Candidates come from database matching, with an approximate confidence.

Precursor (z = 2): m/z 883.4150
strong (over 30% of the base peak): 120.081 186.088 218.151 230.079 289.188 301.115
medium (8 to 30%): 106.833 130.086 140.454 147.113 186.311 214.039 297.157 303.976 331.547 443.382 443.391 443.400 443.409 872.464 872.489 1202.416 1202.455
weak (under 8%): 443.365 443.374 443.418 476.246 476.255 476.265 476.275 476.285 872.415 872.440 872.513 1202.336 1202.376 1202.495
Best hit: ANDFTGC(+57.02)QNENILAAK
Est. probability: 0.90
Chemical formula: C73H116N22O27S | Precursor error: +3.0 ppm | Share of listed intensity explained: 55% | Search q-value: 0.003 | Neutral mass: 1764.815 Da
What each peak is: {"147.113": "y1", "218.151": "y2", "289.188": "y3", "872.489": "y8", "186.088": "b2", "301.115": "b3", "130.086": "y1-NH3", "230.079": "internal ND", "120.081": "imm F"}

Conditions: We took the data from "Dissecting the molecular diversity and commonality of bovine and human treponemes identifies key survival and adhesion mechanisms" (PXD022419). The sample: material: cell pellet. Peptides were produced with trypsin as the protease. Data acquired on Q Exactive.